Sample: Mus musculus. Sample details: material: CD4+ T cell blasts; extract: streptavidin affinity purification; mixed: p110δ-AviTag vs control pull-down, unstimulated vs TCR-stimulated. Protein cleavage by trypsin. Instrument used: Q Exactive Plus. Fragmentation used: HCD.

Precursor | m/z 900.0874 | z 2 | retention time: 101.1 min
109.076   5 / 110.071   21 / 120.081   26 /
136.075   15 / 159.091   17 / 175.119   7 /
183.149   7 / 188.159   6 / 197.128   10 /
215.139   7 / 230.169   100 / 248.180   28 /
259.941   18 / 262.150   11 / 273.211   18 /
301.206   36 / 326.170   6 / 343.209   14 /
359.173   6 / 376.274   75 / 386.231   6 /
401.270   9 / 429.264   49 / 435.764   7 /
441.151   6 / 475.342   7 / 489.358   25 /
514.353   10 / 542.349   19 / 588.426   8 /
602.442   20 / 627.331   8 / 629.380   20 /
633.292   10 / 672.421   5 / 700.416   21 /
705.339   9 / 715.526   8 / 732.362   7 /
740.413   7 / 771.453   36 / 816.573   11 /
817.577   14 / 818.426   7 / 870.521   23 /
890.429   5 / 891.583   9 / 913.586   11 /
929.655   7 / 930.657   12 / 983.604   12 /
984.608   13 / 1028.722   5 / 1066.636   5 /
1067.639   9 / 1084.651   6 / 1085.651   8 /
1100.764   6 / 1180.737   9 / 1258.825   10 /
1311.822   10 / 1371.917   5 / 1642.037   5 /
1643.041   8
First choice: [+229.1629]-AQLSAAVLTLLIK[+229.1629] (confidence 0.99)
PTMs: a TMT 6/10/11-plex tag on the N-terminus and a TMT 6/10/11-plex tag on K13
Calculated monoisotopic mass: 1798.1698 Da
Bonds covered: 12 of 12
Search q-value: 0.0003
From protein: Lon protease homolog, mitochondrial (Lonp1, Q8CGK3)
Location: 678-690
Measured neutral mass: 1798.160 Da
Fragment assignments:
m/z 376.27: y1 +K[+229.1629]
m/z 489.36: y2 +I
m/z 602.44: y3 +L
m/z 715.53: y4 +L
m/z 816.57: y5 +T
m/z 929.66: y6 +L
m/z 1028.72: y7 +V
m/z 301.21: b1 +[+229.1629]-A
m/z 429.26: b2 +Q
m/z 542.35: b3 +L
m/z 629.38: b4 +S
m/z 700.42: b5 +A
m/z 771.45: b6 +A
m/z 870.52: b7 +V
m/z 983.60: b8 +L
m/z 1084.65: b9 +T
m/z 1066.64: b9-H2O
m/z 273.21: a1
m/z 401.27: a2
m/z 514.35: a3
m/z 672.42: a5
m/z 891.58: precursor-NH3++
m/z 197.13: int LT-H2O
m/z 215.14: int LT
m/z 230.17: intact tag
m/z 984.61: b8 M+1
m/z 1085.65: b9 M+1